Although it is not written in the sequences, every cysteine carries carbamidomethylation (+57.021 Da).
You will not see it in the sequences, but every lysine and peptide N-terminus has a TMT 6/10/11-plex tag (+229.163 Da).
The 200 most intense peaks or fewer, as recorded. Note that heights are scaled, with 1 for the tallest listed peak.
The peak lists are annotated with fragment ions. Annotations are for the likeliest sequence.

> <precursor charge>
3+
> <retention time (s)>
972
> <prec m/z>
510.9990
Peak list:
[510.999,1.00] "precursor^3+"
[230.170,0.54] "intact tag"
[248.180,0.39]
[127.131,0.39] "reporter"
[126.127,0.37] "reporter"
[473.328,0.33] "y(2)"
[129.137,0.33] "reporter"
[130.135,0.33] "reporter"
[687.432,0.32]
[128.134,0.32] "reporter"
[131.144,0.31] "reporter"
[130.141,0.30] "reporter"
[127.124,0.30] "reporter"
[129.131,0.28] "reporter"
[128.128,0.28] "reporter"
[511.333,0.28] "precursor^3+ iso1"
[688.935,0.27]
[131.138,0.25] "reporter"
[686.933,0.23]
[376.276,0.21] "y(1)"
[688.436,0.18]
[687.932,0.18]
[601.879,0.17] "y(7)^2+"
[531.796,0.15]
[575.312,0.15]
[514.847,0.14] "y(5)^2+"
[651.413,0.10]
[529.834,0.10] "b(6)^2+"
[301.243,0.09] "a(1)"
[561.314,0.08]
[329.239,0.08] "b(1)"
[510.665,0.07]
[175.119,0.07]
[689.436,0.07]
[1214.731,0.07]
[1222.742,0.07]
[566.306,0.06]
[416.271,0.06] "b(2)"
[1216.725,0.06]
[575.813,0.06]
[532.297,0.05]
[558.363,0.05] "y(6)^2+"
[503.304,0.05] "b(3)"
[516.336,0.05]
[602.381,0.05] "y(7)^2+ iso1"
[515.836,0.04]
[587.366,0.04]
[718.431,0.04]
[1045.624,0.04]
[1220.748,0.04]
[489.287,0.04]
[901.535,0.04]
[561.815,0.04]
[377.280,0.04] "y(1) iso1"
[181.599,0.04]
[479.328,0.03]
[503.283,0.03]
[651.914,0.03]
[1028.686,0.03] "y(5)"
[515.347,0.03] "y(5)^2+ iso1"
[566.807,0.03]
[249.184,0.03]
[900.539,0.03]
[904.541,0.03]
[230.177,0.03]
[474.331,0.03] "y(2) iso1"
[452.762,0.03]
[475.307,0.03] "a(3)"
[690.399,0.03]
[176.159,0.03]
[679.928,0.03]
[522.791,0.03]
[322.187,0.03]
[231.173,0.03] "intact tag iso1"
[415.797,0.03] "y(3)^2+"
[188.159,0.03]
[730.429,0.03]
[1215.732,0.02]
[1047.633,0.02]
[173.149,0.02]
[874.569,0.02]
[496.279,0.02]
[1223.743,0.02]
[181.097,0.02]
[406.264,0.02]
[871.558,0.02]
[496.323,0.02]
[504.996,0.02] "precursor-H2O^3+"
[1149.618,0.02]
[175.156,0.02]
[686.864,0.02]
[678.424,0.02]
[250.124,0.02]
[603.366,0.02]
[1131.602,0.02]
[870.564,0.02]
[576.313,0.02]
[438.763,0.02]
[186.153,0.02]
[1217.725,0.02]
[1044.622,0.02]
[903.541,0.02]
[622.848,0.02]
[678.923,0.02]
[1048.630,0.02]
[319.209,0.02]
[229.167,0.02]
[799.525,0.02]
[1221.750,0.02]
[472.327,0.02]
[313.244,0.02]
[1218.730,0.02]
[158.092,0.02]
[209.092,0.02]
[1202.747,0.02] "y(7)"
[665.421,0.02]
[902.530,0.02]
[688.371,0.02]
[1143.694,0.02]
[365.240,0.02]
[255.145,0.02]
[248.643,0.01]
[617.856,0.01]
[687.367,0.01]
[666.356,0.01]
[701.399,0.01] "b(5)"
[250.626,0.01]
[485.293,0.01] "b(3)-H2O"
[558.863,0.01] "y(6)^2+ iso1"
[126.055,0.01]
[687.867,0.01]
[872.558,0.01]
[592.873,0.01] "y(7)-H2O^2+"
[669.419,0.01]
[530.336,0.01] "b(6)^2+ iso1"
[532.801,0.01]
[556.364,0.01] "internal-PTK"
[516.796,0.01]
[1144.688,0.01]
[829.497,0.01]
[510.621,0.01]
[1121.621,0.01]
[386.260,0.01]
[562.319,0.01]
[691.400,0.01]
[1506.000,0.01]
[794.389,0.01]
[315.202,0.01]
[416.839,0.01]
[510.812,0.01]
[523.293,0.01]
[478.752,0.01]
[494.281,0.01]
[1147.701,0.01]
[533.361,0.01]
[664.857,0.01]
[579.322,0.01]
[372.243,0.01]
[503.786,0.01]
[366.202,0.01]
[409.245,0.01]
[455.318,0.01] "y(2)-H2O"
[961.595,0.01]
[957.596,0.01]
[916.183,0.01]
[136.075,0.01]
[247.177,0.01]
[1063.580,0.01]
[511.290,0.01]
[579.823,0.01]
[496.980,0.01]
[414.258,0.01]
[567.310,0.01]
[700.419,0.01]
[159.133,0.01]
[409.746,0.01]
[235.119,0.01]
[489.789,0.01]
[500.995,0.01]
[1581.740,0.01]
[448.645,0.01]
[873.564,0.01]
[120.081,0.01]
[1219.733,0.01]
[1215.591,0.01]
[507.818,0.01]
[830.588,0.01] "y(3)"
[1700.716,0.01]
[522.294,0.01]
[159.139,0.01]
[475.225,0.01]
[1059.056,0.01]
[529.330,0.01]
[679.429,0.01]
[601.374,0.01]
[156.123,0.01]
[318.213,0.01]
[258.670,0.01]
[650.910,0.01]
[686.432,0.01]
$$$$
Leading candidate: VSSPTKPK
Certainty: very strong
Calculated monoisotopic mass: 1529.9750 Da
Matched intensity: 58%
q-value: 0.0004
From protein: General transcription factor 3C polypeptide 2 (Gtf3c2, A0A8I6A405)
Taxon: Rattus norvegicus

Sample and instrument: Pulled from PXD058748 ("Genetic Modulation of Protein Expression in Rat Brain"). The sample under study is from Rattus norvegicus. Experimental condition: material: whole brain. The digest was prepared with trypsin. Instrument = Orbitrap Fusion; fragmentation = HCD.